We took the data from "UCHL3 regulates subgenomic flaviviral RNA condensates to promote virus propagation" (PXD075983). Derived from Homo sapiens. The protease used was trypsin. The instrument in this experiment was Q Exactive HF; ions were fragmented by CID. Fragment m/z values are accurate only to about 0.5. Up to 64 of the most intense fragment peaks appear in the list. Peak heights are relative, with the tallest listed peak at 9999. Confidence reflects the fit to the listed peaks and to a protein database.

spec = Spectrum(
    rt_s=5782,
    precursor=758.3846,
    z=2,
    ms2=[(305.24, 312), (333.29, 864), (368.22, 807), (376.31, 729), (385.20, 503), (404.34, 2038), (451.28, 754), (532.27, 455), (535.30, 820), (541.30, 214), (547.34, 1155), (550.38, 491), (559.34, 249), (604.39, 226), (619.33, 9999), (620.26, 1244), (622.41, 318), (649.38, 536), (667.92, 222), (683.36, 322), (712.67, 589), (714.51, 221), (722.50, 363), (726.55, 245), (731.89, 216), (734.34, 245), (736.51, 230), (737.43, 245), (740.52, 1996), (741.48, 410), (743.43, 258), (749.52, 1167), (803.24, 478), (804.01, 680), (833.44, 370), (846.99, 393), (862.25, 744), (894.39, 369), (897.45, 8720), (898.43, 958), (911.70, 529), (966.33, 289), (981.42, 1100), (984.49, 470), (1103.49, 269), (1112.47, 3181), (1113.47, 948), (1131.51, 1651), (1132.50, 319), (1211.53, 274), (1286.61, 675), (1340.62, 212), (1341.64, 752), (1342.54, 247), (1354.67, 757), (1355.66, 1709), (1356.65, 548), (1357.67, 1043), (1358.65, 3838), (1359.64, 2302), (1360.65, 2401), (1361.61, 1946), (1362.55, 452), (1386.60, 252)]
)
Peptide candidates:
1. [+304.2071]-VMSC[+57.0215]DSFPIR (prob. 0.99)
Chemical formula: C59[13C]7H107N15[15N]2O19S2; Theoretical neutral mass: 1514.7546 Da; Precursor mass error: +0.0 ppm; Share of listed intensity explained: 54%; Backbone bonds with an ion: 8 of 9; From protein: Zinc finger CCCH-type antiviral protein 1 (ZC3HAV1, Q7Z2W4); Protein's organism: Homo sapiens; Measured neutral mass: 1514.755 Da; Residues the ladder does not order: P8-I9
Fragment assignments: a1+ at 376.31; y3+ at 385.20; b1+ at 404.34; y4+ at 532.27; b2+ at 535.30; b3-H2O+ at 604.39; y5+ at 619.33; y5+ 13C at 620.26; b3+ at 622.41; y6+ at 734.34; precursor-H2O++ at 749.52; y7+ at 894.39; b5+ at 897.45; b5+ 13C at 898.43; b6-H2O+ at 966.33; y8+ at 981.42; b6+ at 984.49; a7+ at 1103.49; y9+ at 1112.47; b7+ at 1131.51; b7+ 13C at 1132.50; b9+ at 1341.64; b9+ 13C at 1342.54